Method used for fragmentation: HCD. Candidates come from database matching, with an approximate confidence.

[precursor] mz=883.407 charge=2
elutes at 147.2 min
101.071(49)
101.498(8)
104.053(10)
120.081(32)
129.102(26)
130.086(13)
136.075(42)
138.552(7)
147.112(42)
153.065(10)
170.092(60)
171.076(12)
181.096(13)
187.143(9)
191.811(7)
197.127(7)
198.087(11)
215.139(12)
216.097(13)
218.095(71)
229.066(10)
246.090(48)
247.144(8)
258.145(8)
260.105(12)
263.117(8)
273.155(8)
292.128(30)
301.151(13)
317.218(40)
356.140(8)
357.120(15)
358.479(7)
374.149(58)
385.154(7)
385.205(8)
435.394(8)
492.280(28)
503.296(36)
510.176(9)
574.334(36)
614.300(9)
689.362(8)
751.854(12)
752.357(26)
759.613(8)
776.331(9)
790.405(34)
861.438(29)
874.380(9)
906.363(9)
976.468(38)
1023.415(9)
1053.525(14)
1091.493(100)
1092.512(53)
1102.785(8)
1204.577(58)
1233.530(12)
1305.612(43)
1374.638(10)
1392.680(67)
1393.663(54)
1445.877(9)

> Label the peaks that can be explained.
y1 +K = 147.11; y3 +GI = 317.22; y4 +W = 503.30; y5 +A = 574.33; y6 +D = 689.36; y7 +T = 790.41; y8 +A = 861.44; y9 +D = 976.47; y10 +D = 1091.49; y11 +L = 1204.58; y12 +T = 1305.61; y13 +S = 1392.68; b2 +NM = 246.09; b3 +Q = 374.15; y1-18 = 129.10; y1-17 = 130.09; y13-18 = 1374.64; y14-18^2+ = 751.85; y14-17^2+ = 752.36; b2-17 = 229.07; b3-18 = 356.14; b3-17 = 357.12; a2 = 218.10; int. TL-28 = 187.14; int. TL-18 = 197.13; int. QS-18 = 198.09; int. TL = 215.14; int. QS = 216.10; int. MQ = 260.11; imm(Q) = 101.07; imm(M) = 104.05

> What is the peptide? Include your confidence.
NMQSTLDDATDAWGIK
Probability: 99%

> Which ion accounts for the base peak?
m/z 1091.493 is identified as y10, representing the last 10 residues (DDATDAWGIK), charge 1+.

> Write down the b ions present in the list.
b2 and b3.

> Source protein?
Stomatin (STOM, P27105), residues 173 to 188.

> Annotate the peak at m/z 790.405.
m/z 790.405, ion y7, the last 7 residues (TDAWGIK), charge 1+.